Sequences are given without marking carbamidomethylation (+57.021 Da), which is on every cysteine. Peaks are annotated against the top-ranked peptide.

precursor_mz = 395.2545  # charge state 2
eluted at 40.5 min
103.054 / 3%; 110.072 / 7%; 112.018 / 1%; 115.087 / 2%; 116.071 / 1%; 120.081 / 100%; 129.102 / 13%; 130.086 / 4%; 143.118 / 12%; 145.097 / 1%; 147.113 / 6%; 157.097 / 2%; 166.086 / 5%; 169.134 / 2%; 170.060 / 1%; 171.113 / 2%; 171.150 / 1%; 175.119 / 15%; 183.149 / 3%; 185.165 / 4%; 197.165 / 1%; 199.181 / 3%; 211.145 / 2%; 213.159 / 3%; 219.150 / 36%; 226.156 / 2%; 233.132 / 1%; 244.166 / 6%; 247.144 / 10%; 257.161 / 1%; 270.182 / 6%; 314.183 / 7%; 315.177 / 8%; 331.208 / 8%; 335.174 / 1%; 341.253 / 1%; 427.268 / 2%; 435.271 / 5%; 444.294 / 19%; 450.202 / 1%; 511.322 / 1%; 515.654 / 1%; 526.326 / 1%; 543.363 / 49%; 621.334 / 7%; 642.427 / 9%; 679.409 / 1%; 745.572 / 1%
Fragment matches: 120.08 = imm. F, 129.10 = int. GV-CO, 143.12 = int. IG-CO, 157.10 = int. GV, 171.11 = int. IG, 175.12 = y1, 185.17 = int. VI-CO, 213.16 = int. VI, 219.15 = a2, 247.14 = b2, 257.16 = y2-NH3, 270.18 = int. VIG, 314.18 = y3-NH3, 331.21 = y3, 427.27 = y4-NH3, 444.29 = y4, 543.36 = y5, 642.43 = y6
Peptide: FVVIGVR (very strong)
Formula: C38H64N10O8
Mass error: +4.5 ppm
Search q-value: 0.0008
Measured neutral mass: 788.494 Da

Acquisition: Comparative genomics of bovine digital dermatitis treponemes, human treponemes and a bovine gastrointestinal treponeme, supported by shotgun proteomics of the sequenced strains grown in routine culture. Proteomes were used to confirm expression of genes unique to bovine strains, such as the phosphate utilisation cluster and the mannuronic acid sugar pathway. Experimental condition: organism: Treponema pedis; material: cell pellet. Protease used: trypsin. Run on Q Exactive.